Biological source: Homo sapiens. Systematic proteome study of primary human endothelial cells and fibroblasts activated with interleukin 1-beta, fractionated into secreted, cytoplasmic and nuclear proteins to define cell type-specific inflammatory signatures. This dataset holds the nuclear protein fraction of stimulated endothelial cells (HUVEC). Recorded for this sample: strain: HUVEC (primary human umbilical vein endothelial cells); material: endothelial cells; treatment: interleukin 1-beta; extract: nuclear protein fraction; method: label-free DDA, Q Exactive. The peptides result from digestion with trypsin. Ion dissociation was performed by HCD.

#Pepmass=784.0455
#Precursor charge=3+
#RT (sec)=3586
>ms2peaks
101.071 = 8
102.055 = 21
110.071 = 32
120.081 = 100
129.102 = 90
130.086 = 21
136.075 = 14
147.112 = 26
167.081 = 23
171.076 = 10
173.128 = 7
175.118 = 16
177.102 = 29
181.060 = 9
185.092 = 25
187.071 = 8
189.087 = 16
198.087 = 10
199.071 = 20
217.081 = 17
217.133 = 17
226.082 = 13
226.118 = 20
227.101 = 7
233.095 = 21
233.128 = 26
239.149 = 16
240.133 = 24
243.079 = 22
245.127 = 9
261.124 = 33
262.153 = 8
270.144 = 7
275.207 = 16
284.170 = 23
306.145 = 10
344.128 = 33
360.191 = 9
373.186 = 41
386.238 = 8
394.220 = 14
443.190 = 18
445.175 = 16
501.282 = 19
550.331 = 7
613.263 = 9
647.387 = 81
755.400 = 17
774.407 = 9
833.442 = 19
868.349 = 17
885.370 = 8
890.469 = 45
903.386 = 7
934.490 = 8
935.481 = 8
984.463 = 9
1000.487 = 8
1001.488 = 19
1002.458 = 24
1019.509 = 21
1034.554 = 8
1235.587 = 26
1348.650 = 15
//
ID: QDKPMDTSVLSEEGGEPFQKK - 0.99
PTMs: none; Elemental formula: C100H160N26O37S; Monoisotopic mass: 2349.1158 Da; Precursor error: -0.5 ppm; Bond coverage: 10 of 20; Protein: TP53-binding protein 1 (TP53BP1, Q12888); Order not shown by the fragments: Q1-S8, S11-E12, G15-E16, F18-Q19
What each peak is: 147.112 (y1) | 275.207 (y2) | 550.331 (y4) | 647.387 (y5) | 833.442 (y7) | 890.469 (y8) | 1019.509 (y9) | 1235.587 (y11) | 1348.650 (y12) | 903.386 (b8) | 1002.458 (b9) | 129.102 (y1-H2O) | 130.086 (y1-NH3) | 386.238 (y3-NH3) | 1001.488 (y9-H2O) | 226.082 (b2-H2O) | 226.118 (b4-H2O^2) | 885.370 (b8-H2O) | 443.190 (b8-H2O^2) | 101.071 (a1) | 344.128 (internal PMD) | 373.186 (internal PFQ) | 445.175 (internal PMDT) | 501.282 (internal PFQK) | 102.055 (immonium E) | 120.081 (immonium F)